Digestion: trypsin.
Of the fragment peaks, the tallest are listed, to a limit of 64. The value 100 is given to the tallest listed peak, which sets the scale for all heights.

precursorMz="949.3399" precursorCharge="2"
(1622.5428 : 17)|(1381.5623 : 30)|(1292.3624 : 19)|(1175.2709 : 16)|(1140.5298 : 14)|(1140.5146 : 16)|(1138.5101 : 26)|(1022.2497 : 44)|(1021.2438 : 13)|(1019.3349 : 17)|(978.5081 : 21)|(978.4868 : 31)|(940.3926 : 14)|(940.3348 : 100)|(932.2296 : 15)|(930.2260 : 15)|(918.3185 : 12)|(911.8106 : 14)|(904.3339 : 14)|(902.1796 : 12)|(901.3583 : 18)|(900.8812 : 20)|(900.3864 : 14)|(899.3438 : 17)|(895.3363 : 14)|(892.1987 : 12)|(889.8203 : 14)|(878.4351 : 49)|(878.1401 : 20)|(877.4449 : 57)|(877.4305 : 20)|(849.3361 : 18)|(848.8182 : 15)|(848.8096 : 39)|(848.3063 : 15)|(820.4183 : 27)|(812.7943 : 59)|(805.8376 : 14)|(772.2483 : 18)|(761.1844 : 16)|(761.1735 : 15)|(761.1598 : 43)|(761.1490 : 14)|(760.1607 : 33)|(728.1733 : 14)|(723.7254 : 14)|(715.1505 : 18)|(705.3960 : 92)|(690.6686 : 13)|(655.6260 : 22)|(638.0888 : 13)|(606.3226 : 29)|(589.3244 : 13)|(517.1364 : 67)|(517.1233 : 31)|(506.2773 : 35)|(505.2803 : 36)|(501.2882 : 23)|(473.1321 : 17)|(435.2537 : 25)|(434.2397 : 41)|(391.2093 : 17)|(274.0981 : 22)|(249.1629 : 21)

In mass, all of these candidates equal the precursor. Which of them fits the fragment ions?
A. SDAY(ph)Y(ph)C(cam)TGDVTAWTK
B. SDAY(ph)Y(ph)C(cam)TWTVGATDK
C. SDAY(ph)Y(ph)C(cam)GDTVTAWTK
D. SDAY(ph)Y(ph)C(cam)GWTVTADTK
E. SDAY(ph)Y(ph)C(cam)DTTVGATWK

A, SDAY(ph)Y(ph)C(cam)TGDVTAWTK. Per candidate, the matched b and y ions number 16 for A, 10 for B, 13 for C, 8 for D and 10 for E.

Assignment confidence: 99%
Fragment assignments: {"274.0981": "b3", "434.2397": "y3", "505.2803": "y4", "517.1364": "b4", "606.3226": "y5", "705.3960": "y6", "760.1607": "b5", "812.7943": "y12^2+", "820.4183": "y7", "848.3063": "y13^2+", "877.4449": "y8", "902.1796": "b6-H2O", "940.3348": "precursor-H2O^2+", "978.4868": "y9", "1021.2438": "b7", "1138.5101": "y10", "1175.2709": "b9-H2O", "1292.3624": "b10", "1381.5623": "y11"}